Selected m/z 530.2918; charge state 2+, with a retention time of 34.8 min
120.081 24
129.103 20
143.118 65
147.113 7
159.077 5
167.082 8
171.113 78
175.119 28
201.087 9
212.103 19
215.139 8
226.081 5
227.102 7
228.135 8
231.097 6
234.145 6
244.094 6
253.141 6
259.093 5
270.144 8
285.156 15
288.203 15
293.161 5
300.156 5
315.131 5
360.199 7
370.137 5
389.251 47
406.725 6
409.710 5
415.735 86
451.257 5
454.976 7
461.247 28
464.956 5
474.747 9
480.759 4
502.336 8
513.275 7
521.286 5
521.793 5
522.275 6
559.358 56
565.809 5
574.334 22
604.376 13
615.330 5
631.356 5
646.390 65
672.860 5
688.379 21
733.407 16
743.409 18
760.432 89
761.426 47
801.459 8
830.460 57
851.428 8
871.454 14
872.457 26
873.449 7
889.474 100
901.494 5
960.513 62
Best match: VAQ[Deamidated]NSGLTLR
Estimated confidence: 0.95
Other candidates: -
Mods: deamidation on Q3
Formula: C44H78N14O16
Bonds covered: 9 of 9
From protein: Fanconi anemia group G protein (FANCG, O15287)
Protein's organism: Homo sapiens
Residues the ladder does not order: none
Identified fragments:
y1 175.119
y2 288.203
y3 389.251
y4 502.336
y5 559.358
y6 646.390
y7 760.432
y8 889.474
y9 960.513
y9 2+ 480.759
b2 171.113
b3 300.156
y7-NH3 743.409
y8-NH3 872.457
a2 143.118
prec-H2O 2+ 521.286
AQ[Deamidated] internal 201.087
LT internal 215.139
Q[Deamidated]N internal 244.094
AQ[Deamidated]N internal 315.131
prec-H2O 2+ 13C 521.793

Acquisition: The sample analysed here came from Homo sapiens. For digestion, trypsin was used. MS2 fragmentation method: HCD.